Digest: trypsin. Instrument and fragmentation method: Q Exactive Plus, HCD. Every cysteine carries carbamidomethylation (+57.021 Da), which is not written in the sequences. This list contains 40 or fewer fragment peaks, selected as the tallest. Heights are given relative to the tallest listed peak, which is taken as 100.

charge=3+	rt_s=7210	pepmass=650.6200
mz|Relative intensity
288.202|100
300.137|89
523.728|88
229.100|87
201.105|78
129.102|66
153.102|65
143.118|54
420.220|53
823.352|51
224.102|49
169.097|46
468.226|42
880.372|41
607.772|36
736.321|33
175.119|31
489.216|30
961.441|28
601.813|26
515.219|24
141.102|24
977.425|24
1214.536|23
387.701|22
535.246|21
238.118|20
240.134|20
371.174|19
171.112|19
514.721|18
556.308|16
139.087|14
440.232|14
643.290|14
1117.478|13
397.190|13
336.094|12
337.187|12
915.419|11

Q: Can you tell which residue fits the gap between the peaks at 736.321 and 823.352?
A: The observed gap, 87.031, agrees with the residue mass of serine (S), 87.032.

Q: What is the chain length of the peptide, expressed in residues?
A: It contains 20 residues.

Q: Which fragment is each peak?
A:
mz,ion
141.102,AP-CO internal
143.118,a2
153.102,b2-H2O
169.097,AP internal
171.112,b2
175.119,y1
201.105,PM-CO internal
229.100,PM internal
240.134,APA internal
300.137,PMA internal
336.094,PAS(ph) internal
337.187,APAP internal
371.174,MAPA internal
397.190,PMAP internal
420.220,y4
468.226,PMAPA internal
489.216,y10++
523.728,y11-H3PO4++
535.246,y5
607.772,y13-H3PO4++
643.290,y14-H3PO4++
736.321,y7
823.352,y8
880.372,y9
977.425,y10
1117.478,y12-H3PO4

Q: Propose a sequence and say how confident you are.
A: AVPMAPAPAS(ph)PGSSNDSSAR
Estimated confidence: 0.99
Alternative assignments: none in contention

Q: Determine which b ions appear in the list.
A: b2.

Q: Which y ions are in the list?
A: y1, y4, y5, y7, y8, y9 and y10.